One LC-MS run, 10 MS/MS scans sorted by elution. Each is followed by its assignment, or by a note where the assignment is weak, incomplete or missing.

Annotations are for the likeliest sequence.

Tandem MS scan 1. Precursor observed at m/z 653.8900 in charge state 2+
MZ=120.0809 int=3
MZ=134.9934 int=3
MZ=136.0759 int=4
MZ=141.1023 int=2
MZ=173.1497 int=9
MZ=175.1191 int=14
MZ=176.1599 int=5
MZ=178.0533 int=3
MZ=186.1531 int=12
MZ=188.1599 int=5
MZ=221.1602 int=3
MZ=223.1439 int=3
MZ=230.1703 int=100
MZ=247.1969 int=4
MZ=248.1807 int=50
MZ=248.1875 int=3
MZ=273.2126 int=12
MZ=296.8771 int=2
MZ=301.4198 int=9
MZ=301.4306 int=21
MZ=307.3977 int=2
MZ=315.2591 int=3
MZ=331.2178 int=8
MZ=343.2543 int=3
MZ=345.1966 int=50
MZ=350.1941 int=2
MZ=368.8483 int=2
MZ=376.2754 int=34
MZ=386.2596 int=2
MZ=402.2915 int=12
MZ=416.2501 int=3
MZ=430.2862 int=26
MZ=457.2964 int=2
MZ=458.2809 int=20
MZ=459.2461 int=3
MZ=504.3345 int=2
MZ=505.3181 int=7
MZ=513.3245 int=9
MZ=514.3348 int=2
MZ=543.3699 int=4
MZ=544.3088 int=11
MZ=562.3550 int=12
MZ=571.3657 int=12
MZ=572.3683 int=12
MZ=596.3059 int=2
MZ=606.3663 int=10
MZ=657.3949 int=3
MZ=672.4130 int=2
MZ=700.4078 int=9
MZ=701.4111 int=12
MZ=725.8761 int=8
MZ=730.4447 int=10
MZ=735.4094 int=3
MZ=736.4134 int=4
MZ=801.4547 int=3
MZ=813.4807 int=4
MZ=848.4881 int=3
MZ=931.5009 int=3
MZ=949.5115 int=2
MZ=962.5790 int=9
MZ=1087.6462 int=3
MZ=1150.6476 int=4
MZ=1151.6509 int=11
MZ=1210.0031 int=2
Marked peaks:
y1 +K(tmt) 376.2754
y2 +E 505.3181
y3 +T 606.3663
y4 +E 735.4094
y5 +L 848.4881
b1 +(tmt)-D 345.1966
b2 +I 458.2809
b3 +L 571.3657
b4 +E 700.4078
b5 +T 801.4547
a2 430.2862
a3 543.3699
a4 672.4130
intact tag 230.1703
b3 isotope 572.3683
b4 isotope 701.4111
y4 isotope 736.4134
Proposed peptide: (tmt)-DILETEK(tmt) selected as M+1
Probability correct: 99%
Elemental formula: C52[13C]8H102N10[15N]2O19
Monoisotopic mass: 1304.7593 Da
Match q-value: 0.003

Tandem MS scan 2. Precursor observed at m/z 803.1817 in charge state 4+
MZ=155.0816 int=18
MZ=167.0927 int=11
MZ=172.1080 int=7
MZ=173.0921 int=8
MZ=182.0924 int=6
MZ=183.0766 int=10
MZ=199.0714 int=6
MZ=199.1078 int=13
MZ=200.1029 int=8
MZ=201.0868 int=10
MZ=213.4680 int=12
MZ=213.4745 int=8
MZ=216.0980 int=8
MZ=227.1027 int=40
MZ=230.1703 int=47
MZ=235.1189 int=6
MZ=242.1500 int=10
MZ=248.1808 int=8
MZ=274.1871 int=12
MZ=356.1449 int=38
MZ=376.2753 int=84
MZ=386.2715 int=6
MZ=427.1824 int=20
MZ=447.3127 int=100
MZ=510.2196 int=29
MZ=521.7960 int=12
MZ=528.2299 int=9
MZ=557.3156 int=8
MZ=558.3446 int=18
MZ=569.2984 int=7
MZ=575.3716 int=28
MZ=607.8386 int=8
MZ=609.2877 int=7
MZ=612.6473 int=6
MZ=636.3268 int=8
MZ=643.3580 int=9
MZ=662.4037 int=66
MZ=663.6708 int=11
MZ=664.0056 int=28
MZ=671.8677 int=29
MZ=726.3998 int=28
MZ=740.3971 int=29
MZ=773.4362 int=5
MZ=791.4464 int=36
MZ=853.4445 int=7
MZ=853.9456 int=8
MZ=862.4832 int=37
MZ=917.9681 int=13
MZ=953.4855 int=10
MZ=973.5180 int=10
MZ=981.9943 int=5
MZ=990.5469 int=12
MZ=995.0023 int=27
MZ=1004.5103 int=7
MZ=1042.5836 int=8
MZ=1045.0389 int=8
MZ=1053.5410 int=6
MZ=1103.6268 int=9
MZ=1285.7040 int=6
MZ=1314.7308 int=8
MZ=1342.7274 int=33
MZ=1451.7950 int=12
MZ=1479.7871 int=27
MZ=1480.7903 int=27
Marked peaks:
y1 +K(tmt) 376.2753
y2 +A 447.3127
y3 +Q 575.3716
y4 +S 662.4037
y5 +E 791.4464
y6 +A 862.4832
y7 +Q 990.5469
y8 +I 1103.6268
b1 +(tmt)-R 386.2715
b8 1042.5836
b8²⁺ 521.7960
b9²⁺ +A 557.3156
b10²⁺ +T 607.8386
b11 +A 1285.7040
b11²⁺ 643.3580
b12 +G 1342.7274
b12²⁺ 671.8677
b13 +H 1479.7871
b13²⁺ 740.3971
b15²⁺ +PE 853.4445
b15³⁺ 569.2984
b16²⁺ +E 917.9681
b17²⁺ +A 953.4855
b19²⁺ +TV 1053.5410
y3-NH3 558.3446
y5-H2O 773.4362
y7-NH3 973.5180
b18-H2O²⁺ 995.0023
b19-NH3²⁺ 1045.0389
a12 1314.7308
a13 1451.7950
int. AT-H2O 155.0816
int. QA-CO 172.1080
int. AT 173.0921
int. EA-H2O 183.0766
int. PE-CO 199.1078
int. QA 200.1029
int. EA 201.0868
int. SQ 216.0980
int. PE 227.1027
int. HP 235.1189
int. IQ 242.1500
int. PEE 356.1449
int. PEEA 427.1824
int. PEEAT 528.2299
intact tag 230.1703
b15²⁺ isotope 853.9456
b13 isotope 1480.7903
Proposed peptide: (tmt)-RALSQAGEATAGHPEEATVIQAESQAK(tmt) selected as M+1
Probability correct: 99%
Elemental formula: C130[13C]8H228N38[15N]2O47
Monoisotopic mass: 3207.6890 Da
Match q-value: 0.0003
Source protein: A-kinase anchor protein 5 (Akap5, D3YVF0)
Residues: 318-344

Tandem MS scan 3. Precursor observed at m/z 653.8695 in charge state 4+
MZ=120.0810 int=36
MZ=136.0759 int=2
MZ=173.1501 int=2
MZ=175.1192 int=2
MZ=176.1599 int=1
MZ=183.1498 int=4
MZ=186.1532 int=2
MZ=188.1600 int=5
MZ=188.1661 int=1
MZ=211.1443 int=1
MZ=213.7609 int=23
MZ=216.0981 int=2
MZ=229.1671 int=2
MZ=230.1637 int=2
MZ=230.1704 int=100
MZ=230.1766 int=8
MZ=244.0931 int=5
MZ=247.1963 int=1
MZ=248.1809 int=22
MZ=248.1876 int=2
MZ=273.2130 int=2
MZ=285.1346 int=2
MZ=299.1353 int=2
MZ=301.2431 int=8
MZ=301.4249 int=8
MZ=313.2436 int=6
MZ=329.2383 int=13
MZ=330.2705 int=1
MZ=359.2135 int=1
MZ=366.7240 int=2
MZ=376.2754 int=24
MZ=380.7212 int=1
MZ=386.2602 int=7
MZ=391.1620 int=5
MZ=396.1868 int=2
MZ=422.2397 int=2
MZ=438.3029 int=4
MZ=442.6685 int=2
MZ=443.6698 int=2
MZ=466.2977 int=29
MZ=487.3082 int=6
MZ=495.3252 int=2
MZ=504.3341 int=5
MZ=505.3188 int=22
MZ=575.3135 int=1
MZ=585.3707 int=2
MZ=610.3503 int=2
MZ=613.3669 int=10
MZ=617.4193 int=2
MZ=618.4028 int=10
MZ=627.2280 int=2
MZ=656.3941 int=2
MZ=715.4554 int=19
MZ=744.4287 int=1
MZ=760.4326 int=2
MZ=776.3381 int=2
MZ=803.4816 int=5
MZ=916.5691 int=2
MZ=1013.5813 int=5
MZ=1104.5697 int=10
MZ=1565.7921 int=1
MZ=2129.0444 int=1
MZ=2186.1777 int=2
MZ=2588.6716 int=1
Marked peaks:
y1 +K(tmt) 376.2754
y2 +E 505.3188
y3 +L 618.4028
y4 +P 715.4554
y7 +PSN 1013.5813
b1 +(tmt)-V 329.2383
b2 +H 466.2977
b3 +F 613.3669
b4 +F 760.4326
b4²⁺ 380.7212
b7 +TQD 1104.5697
y2-H2O 487.3082
b5-H2O²⁺ 422.2397
a1 301.2431
a2 438.3029
a3 585.3707
int. PL-CO 183.1498
int. PL 211.1443
int. QD-CO 216.0981
int. QD 244.0931
int. HF 285.1346
int. PSN 299.1353
int. PSNP 396.1868
int. HK(tmt) 495.3252
int. DHK(tmt) 610.3503
int. K(tmt)PSN 656.3941
immonium F 120.0810
intact tag 230.1704
Proposed peptide: (tmt)-VHFFTQDHK(tmt)PSNPLEK(tmt) selected as M+1
Probability correct: 95%
Elemental formula: C112[13C]12H190N27[15N]3O31
Monoisotopic mass: 2610.4527 Da
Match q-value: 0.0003
Source protein: Protein phosphatase 1A (Ppm1a, P49443)
Residues: 157-172

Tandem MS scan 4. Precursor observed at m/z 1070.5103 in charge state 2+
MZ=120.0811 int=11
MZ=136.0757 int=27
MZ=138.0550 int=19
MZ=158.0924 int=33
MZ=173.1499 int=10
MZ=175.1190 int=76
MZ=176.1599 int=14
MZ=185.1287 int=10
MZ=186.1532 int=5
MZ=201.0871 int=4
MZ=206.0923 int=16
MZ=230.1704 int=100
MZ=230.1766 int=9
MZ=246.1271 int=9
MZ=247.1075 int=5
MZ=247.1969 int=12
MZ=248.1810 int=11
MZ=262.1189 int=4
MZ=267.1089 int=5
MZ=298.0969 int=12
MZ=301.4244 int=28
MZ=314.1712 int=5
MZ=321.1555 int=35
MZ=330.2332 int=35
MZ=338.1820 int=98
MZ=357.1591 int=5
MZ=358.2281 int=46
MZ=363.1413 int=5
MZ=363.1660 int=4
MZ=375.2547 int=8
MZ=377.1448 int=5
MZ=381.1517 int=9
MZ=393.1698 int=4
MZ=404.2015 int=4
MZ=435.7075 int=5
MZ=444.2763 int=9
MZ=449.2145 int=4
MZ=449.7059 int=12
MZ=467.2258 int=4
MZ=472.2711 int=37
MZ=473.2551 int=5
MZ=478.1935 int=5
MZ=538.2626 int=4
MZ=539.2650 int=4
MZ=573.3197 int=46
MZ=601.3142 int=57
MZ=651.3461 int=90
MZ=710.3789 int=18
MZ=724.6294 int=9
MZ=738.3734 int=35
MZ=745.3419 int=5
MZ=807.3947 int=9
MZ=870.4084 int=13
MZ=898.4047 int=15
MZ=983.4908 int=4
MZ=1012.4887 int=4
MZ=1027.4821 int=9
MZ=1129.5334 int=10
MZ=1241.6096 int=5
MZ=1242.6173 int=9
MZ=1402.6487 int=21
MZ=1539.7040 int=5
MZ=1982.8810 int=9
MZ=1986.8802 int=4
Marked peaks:
y1 +R 175.1190
y2 +Y 338.1820
y3 +E 467.2258
y4 +A 538.2626
y5 +L 651.3461
y8 +NFD 1027.4821
y10 +LT 1241.6096
b1 +(tmt)-Q 358.2281
b2 +N 472.2711
b3 +E 601.3142
b4 +H 738.3734
b5 +C(cam) 898.4047
y1-NH3 158.0924
y2-NH3 321.1555
y3-H2O 449.2145
a1 330.2332
a2 444.2763
a3 573.3197
a4 710.3789
a5 870.4084
int. LA 185.1287
int. AE 201.0871
int. NF 262.1189
int. EH 267.1089
int. HC(cam) 298.0969
int. LAE 314.1712
int. NEH-H2O 363.1413
int. TNF 363.1660
int. NFD 377.1448
int. NEH 381.1517
int. TNFD 478.1935
immonium F 120.0811
immonium Y 136.0757
intact tag 230.1704
y4 isotope 539.2650
y10 isotope 1242.6173
Proposed peptide: (tmt)-QNEHC(cam)LTNFDLAEYR selected as M+1
Probability correct: 75%
Other contenders: (tmt)-QNEHC(cam)LTN(deam)FDLAEYR (confidence 25%)
The extra dalton could be deamidation or an isotope peak.
Source protein: Unconventional myosin-Va (Myo5a, Q99104)
Residues: 1583-1597

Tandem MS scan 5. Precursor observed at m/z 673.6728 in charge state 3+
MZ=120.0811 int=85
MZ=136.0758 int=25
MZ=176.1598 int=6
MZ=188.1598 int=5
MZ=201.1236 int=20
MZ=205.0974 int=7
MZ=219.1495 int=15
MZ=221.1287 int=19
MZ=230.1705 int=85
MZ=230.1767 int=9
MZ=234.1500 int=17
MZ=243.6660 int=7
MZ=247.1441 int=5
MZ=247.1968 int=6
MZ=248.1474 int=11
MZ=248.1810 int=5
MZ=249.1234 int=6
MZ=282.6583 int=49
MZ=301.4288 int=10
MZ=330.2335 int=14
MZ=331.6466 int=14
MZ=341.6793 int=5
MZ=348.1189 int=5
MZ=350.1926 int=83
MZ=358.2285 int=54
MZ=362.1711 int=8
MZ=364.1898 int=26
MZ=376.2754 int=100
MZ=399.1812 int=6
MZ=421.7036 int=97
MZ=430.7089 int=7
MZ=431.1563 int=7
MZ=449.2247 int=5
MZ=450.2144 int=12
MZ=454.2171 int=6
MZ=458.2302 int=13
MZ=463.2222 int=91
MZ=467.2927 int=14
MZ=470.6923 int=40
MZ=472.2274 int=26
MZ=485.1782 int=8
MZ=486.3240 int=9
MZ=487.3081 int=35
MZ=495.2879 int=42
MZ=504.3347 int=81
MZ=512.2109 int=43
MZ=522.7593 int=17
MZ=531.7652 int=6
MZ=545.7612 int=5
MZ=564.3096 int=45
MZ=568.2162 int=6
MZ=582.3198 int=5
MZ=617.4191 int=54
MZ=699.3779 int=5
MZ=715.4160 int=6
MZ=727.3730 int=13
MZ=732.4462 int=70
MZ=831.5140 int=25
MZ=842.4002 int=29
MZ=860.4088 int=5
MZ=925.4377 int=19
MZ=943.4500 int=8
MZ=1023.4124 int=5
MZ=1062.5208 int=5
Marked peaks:
y1 +K(tmt) 376.2754
y2 +Q 504.3347
y3 +L 617.4191
y4 +D 732.4462
y5 +V 831.5140
b1 +(tmt)-Q 358.2285
b2 +H 495.2879
b2²⁺ 248.1474
b3²⁺ +S(ph) 331.6466
b5²⁺ +YD 470.6923
y2-H2O 486.3240
y2-NH3 487.3081
y4-NH3 715.4160
b3-H3PO4 564.3096
b3-H3PO4²⁺ 282.6583
b4-H3PO4 727.3730
b4-H3PO4²⁺ 364.1898
b5-H3PO4 842.4002
b5-H3PO4²⁺ 421.7036
b6-H3PO4 943.4500
b6-H2O 1023.4124
b6-H3PO4²⁺ 472.2274
b6-H2O²⁺ 512.2109
b7-H3PO4²⁺ 545.7612
a1 330.2335
a2 467.2927
int. FV-CO 219.1495
int. TF-CO 221.1287
int. FV 247.1441
int. TF 249.1234
int. FVD 362.1711
int. DTFV 463.2222
immonium F 120.0811
immonium Y 136.0758
intact tag 230.1705
Proposed peptide: (tmt)-QHS(ph)YDTFVDLQK(tmt)
Probability correct: 99%
Elemental formula: C82[13C]8H138N19[15N]2O29P
Monoisotopic mass: 2017.9916 Da
Source protein: Glutamate receptor ionotropic, NMDA 2B (Grin2b, Q01097)
Residues: 1301-1312

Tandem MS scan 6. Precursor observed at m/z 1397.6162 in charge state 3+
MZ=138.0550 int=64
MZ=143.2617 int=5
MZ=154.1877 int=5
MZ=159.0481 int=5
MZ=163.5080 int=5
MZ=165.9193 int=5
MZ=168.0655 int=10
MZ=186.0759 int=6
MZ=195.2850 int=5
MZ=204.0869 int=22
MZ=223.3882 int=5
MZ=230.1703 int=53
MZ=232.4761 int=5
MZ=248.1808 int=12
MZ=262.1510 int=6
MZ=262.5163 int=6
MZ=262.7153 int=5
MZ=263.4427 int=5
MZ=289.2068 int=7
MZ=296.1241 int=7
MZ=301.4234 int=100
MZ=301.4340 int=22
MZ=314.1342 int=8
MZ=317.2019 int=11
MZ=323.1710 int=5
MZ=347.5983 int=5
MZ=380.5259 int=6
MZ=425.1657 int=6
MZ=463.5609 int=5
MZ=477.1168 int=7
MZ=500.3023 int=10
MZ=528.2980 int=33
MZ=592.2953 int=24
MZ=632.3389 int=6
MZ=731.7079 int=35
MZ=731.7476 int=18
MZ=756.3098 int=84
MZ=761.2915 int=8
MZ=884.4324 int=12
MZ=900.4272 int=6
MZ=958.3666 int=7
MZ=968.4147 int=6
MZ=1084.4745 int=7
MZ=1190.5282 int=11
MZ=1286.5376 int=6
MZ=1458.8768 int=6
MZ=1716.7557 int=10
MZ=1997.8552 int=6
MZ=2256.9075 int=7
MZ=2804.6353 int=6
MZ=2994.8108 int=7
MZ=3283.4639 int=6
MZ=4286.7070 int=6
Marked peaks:
y2 +SR 262.1510
y6 756.3098
y8 +SD 958.3666
y16 1716.7557
b1 +(tmt)-S 317.2019
b3 +M(ox)Q 592.2953
b9 1190.5282
y11-NH3 1286.5376
b3-CH4SO 528.2980
b7-CH4SO 884.4324
a1 289.2068
int. PTD-H2O 296.1241
int. PTD 314.1342
intact tag 230.1703
Proposed peptide: (tmt)-SM(ox)QPGSDQNHFC(cam)QPTDVAVEPSTGAVFVSDGYC(cam)NSR selected as M+1
Probability correct: 35%
Other contenders: (tmt)-SM(ox)QPGSDQNHFC(cam)Q(deam)PTDVAVEPSTGAVFVSDGYC(cam)NSR (confidence 20%)
The extra dalton could be deamidation or an isotope peak.

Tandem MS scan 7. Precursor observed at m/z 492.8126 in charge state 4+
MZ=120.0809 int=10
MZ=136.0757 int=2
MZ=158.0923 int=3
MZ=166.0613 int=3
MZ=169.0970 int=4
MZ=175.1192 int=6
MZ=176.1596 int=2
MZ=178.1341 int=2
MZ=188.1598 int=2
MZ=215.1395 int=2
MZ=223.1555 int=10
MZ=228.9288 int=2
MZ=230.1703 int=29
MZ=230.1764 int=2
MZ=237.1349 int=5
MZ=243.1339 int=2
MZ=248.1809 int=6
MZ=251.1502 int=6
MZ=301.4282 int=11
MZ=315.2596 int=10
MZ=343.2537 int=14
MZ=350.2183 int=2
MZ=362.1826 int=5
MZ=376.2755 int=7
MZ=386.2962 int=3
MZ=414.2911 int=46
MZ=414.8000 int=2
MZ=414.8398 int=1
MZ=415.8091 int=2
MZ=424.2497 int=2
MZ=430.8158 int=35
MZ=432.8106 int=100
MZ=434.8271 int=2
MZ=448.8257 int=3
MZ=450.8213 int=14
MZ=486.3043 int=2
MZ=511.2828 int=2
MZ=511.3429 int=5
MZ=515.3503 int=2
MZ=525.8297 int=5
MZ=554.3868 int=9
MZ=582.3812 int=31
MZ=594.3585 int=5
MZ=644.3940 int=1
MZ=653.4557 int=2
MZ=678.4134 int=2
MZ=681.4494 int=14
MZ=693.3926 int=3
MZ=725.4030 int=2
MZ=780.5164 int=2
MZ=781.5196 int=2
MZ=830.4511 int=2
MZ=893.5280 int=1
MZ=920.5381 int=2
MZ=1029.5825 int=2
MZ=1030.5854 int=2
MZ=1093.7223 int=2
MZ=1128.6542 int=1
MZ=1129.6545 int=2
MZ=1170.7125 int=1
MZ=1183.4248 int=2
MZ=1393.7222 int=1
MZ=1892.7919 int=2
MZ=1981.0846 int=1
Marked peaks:
y1 +K(tmt) 376.2755
y6²⁺ 525.8297
y7²⁺ +H 594.3585
y10³⁺ +AVV 486.3043
b1 +(tmt)-I 343.2537
b2 +A 414.2911
b3 +P 511.3429
b4 +A 582.3812
b5 +V 681.4494
b6 +V 780.5164
y2-NH3 515.3503
y3-NH3 678.4134
y5-NH3 920.5381
a1 315.2596
a2 386.2962
a4 554.3868
a5 653.4557
int. VHI 350.2183
immonium Y 136.0757
intact tag 230.1703
b6 isotope 781.5196
Proposed peptide: (tmt)-IAPAVVHIELYRK(tmt) selected as M+1
Probability correct: 99%
Elemental formula: C87[13C]8H157N21[15N]2O21
Monoisotopic mass: 1966.2133 Da
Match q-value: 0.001
Source protein: Serine protease HTRA1 (Htra1, Q9R118)
Residues: 179-191

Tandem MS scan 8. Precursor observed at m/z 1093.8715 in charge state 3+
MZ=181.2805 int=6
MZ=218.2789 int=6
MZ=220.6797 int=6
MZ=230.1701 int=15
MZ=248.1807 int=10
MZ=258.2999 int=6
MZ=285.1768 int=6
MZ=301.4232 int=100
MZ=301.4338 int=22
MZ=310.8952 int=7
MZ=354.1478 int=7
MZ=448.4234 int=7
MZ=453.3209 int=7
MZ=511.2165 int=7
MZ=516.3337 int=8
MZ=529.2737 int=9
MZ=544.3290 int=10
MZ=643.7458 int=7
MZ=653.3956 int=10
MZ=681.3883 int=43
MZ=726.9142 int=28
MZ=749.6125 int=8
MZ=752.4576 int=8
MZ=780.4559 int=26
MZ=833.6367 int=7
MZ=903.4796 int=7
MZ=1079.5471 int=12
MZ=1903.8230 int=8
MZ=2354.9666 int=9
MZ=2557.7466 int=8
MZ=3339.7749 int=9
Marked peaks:
y5 529.2737
y10 1079.5471
b3 +(tmt)-SNL 544.3290
b4 +H 681.3883
b5 +V 780.4559
a3 516.3337
a4 653.3956
a5 752.4576
intact tag 230.1701
Proposed peptide: (tmt)-SNLHVP(ox)GMDSVPDTEVFEPPEVQPGAER selected as M+1
Probability correct: 45%
Other contenders: (tmt)-SNLHVPGM(ox)DSVPDTEVFEPPEVQPGAER selected as M+1 (confidence 10%)
The site of the modification is ambiguous.

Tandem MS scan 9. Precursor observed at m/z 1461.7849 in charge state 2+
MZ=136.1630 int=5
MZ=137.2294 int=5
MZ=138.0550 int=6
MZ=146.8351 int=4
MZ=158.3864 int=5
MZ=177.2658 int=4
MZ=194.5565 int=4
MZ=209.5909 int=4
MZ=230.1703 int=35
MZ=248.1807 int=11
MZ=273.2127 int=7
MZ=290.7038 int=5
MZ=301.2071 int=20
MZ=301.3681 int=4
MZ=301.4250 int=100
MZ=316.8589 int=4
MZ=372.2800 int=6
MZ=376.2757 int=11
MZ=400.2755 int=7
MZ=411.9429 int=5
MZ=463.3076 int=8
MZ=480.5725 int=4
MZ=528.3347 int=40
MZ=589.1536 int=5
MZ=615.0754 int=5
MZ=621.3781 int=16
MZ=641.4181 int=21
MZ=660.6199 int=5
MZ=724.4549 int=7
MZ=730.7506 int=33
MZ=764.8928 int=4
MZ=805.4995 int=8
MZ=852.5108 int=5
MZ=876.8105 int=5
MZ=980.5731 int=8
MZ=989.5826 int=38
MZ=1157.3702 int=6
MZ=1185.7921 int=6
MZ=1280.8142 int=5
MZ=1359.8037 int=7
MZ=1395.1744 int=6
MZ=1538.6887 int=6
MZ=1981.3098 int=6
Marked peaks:
y1 +K(tmt) 376.2757
y2 +S 463.3076
y4 +SA 621.3781
y6 +AL 805.4995
y8 +PS 989.5826
y12 1359.8037
b1 +(tmt)-A 301.2071
b2 +V 400.2755
b3 +Q 528.3347
b4 +L 641.4181
b5-CH4SO 724.4549
b6-CH4SO 852.5108
b7-CH4SO 980.5731
a1 273.2127
a2 372.2800
intact tag 230.1703
Proposed peptide: (tmt)-AVQLM(ox)QQMANSN(deam)GSILPSALSASK(tmt) selected as M+1
Probability correct: 55%
Other contenders: (tmt)-AVQLMQQM(ox)ANSNGSILPSALSASK(tmt) selected as M+2 (confidence 15%); (tmt)-AVQLM(ox)QQMANSNGSILPSALSASK(tmt) selected as M+2 (confidence 10%); (tmt)-AVQLM(ox)QQMAN(deam)SNGSILPSALSASK(tmt) selected as M+1 (confidence 5%)
Source protein: BAR/IMD domain-containing adapter protein 2 (Baiap2, Q8BKX1)
Residues: 240-263

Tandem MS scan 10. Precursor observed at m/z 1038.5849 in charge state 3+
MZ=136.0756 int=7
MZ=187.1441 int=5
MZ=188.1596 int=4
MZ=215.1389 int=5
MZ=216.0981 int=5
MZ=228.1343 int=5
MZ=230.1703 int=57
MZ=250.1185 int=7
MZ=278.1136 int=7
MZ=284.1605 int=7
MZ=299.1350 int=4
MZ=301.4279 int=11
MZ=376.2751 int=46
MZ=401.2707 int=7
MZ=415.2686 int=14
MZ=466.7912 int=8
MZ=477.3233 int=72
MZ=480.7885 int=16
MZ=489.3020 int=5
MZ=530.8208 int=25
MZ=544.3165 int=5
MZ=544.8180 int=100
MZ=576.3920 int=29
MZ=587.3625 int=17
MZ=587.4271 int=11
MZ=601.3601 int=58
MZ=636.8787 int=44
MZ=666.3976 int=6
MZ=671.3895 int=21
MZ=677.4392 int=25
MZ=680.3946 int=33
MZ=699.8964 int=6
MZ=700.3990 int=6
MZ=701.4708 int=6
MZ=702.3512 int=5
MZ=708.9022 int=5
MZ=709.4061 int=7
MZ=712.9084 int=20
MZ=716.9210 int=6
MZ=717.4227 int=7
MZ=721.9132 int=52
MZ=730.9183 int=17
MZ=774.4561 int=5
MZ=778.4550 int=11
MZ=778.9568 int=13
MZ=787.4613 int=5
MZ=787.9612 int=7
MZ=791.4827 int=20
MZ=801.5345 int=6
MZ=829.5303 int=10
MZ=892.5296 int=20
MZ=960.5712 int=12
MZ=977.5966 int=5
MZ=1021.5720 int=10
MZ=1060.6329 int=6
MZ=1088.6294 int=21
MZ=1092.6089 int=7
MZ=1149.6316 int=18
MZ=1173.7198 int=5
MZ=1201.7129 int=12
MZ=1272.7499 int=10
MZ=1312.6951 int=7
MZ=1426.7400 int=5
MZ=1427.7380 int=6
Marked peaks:
y1 +K(tmt) 376.2751
y2 +T 477.3233
y3 +V 576.3920
y4 +T 677.4392
y5 +N 791.4827
y6 +T 892.5296
y7 +E 1021.5720
y8 +A 1092.6089
y9 +G 1149.6316
y10 +Y 1312.6951
y11 +N 1426.7400
b1 +(tmt)-K(tmt) 587.4271
b2 +N 701.4708
b3 +Q 829.5303
b3²⁺ 415.2686
b4 +M 960.5712
b4²⁺ 480.7885
b5 +Q 1088.6294
b5²⁺ 544.8180
b6 +I 1201.7129
b6²⁺ 601.3601
b7 +A 1272.7499
b7²⁺ 636.8787
b8²⁺ +S 680.3946
b9²⁺ +T 730.9183
b10²⁺ +L 787.4613
y5-NH3 774.4561
b8-H2O²⁺ 671.3895
b9-H2O²⁺ 721.9132
b10-H2O²⁺ 778.4550
a3 801.5345
a5 1060.6329
a6 1173.7198
int. TL-CO 187.1441
int. TL 215.1389
int. TN 216.0981
int. LN 228.1343
int. NY-CO 250.1185
int. NY 278.1136
immonium Y 136.0756
intact tag 230.1703
b10-H2O²⁺ isotope 778.9568
b10²⁺ isotope 787.9612
y11 isotope 1427.7380
Proposed peptide: (tmt)-K(tmt)NQMQIASTLLNYGAETNTVTK(tmt) selected as M+1
Probability correct: 98%
Elemental formula: C127[13C]12H233N32[15N]3O42S
Monoisotopic mass: 3111.7207 Da
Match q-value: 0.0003
Source protein: Ankyrin-2 (Ank2, Q8C8R3)
Residues: 639-660

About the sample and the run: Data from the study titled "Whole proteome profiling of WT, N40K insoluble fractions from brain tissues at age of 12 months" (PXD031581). The origin of the sample is Mus musculus. The digest was prepared with trypsin. The mass spectrometer used was Q Exactive HF, with HCD as the fragmentation method.